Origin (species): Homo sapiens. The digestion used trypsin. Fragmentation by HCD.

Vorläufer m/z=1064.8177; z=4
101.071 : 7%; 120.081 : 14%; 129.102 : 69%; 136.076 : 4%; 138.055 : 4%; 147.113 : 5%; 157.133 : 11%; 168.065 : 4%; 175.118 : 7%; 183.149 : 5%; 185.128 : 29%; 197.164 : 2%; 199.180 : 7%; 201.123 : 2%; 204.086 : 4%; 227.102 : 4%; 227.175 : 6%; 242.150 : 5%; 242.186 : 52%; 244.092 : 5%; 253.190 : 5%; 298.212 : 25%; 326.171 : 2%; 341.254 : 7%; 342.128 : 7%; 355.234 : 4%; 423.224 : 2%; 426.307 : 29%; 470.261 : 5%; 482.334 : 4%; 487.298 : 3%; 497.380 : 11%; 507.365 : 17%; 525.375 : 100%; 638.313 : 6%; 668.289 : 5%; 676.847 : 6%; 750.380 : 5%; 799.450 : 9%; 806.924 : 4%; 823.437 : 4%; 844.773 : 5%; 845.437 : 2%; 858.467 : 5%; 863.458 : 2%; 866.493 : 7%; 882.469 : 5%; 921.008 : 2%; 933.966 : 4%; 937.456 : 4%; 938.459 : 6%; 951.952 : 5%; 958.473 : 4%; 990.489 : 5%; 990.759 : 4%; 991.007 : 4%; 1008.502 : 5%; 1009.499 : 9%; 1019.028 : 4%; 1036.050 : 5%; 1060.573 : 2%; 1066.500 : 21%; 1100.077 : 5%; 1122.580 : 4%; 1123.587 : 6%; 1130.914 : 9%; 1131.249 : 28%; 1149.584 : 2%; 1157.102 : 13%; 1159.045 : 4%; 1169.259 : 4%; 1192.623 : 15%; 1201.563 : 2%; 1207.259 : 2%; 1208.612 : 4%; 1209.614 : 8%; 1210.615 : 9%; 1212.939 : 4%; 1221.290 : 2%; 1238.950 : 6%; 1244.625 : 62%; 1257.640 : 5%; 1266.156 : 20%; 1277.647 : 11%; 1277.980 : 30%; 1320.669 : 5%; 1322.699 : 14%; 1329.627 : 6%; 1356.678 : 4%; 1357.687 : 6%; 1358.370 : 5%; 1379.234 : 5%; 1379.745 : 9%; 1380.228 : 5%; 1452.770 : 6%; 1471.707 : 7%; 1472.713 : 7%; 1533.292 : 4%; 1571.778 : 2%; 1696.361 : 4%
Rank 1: AILKVPEDPTQC[Carbamidomethyl]FLLFANQTEKDIILREDLEELQAR
Reliability: very high, 99%
Competing matches: none
Modified residues: carbamidomethylation on C12 | Monoisotopic mass: 4255.2199 Da | Protein's organism: Homo sapiens | Neutral mass: 4255.242 Da | Residues the ladder does not order: A1-I2, P6-E7, P9-C12, T20-E21, K22-D23, I24-D29, L30-E32, L33-A35
Fragment ions: {"101.071": "imm(Q)", "120.081": "imm(F)", "157.133": "a2+", "175.118": "y1+", "185.128": "b2+", "199.180": "internal IL-CO", "227.102": "internal PE", "227.175": "internal IL", "242.150": "internal LQ", "242.186": "internal LK", "298.212": "b3+", "326.171": "internal VPE", "341.254": "internal LKV", "342.128": "internal PED", "426.307": "b4+", "487.298": "y4+", "497.380": "a5+", "507.365": "b5-H2O+", "525.375": "b5+", "668.289": "internal PEDPTQ", "676.847": "b12++", "750.380": "b13++", "799.450": "y13++", "806.924": "b14++", "858.467": "y7+", "863.458": "b15++", "866.493": "b8+", "921.008": "y15++", "1036.050": "y17++", "1100.077": "y18++", "1130.914": "y28+++", "1131.249": "y28+++ M+1", "1157.102": "y19++", "1169.259": "y29+++", "1192.623": "y20++", "1208.612": "b21++", "1244.625": "y31+++", "1257.640": "y21-NH3++", "1266.156": "y21++", "1277.647": "y32+++", "1277.980": "y32+++ M+1", "1322.699": "y22++", "1379.234": "y23++", "1379.745": "y23++ M+1", "1452.770": "y24++"}